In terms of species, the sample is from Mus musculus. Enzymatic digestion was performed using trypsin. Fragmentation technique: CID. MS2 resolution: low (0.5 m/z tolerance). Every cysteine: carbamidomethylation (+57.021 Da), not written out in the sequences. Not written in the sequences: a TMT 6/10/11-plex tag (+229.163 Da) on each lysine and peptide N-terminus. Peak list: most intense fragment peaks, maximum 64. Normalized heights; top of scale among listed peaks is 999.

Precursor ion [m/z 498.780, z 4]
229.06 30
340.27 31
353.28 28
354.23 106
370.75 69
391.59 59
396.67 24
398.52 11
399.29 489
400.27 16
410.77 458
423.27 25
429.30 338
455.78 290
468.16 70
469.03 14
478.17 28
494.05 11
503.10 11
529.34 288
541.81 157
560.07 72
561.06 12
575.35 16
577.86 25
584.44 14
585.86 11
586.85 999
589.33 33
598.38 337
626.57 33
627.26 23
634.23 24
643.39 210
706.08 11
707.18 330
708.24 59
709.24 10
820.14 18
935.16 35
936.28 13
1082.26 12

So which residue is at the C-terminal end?
Lysine [K].

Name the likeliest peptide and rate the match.
SGEGFIDFIGQVHK
Assignment confidence: 0.99

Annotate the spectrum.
{"y7+++": 353.28, "b5++": 354.23, "y4++": 370.75, "y8+++": 391.59, "y5++": 399.29, "b6++": 410.77, "y9+++": 429.30, "y6++": 455.78, "b7++": 468.16, "y10+++": 478.17, "y7++": 529.34, "b8++": 541.81, "b4+": 560.07, "b4+ isotope": 561.06, "y8-H2O++": 577.86, "y8++": 586.85, "b9-H2O++": 589.33, "b9++": 598.38, "b10++": 626.57, "y9-H2O++": 634.23, "y9++": 643.39, "b5+": 707.18, "b5+ isotope": 708.24, "b7+": 935.16, "b7+ isotope": 936.28}

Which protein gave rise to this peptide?
Receptor-type tyrosine-protein phosphatase S (Ptprs, B0V2N1), residues 1811 to 1824; it is shared, with other genes numbering 1.